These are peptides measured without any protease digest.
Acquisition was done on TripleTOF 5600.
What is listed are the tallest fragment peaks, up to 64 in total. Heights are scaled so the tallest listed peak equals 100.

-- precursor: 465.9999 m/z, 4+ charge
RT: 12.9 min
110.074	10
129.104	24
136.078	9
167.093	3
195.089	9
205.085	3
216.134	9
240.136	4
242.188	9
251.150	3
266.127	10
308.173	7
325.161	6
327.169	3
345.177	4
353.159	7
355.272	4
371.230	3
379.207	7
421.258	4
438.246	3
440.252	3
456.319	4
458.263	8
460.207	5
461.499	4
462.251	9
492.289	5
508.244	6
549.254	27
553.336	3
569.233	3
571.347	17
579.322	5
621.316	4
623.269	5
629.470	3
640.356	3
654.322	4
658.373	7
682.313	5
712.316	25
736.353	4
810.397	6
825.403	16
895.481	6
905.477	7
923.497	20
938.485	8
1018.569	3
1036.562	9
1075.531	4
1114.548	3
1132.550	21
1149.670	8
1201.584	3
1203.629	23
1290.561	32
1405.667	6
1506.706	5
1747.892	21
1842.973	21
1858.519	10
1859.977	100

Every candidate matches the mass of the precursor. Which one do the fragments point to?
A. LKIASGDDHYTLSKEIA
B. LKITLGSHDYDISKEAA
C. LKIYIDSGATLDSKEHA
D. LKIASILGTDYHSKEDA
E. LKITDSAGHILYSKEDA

E fits best.

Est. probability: 99%
Peak annotations:
* 110.074 = immonium H
* 136.078 = immonium Y
* 167.093 = GH-28 internal
* 195.089 = GH internal
* 205.085 = y2
* 216.134 = SK internal
* 242.188 = b2
* 251.150 = HI internal
* 266.127 = y5-18^2
* 308.173 = GHI internal
* 327.169 = SKE-18 internal
* 345.177 = SKE internal
* 353.159 = SAGH internal
* 355.272 = b3
* 379.207 = AGHI internal
* 421.258 = GHIL internal
* 438.246 = b12^3
* 456.319 = b4
* 458.263 = KITD internal
* 460.207 = SKED internal
* 461.499 = prec-18^4
* 462.251 = b9^2
* 508.244 = YSKE internal
* 549.254 = y5
* 553.336 = b5-18
* 571.347 = b5
* 640.356 = b6-18
* 658.373 = b6
* 712.316 = y6
* 810.397 = y15^2
* 825.403 = y7
* 905.477 = b9-18
* 923.497 = b9
* 938.485 = y8
* 1018.569 = b10-18
* 1036.562 = b10
* 1075.531 = y9
* 1114.548 = y10-18
* 1132.550 = y10
* 1149.670 = b11
* 1405.667 = y13
* 1506.706 = y14
* 1747.892 = y16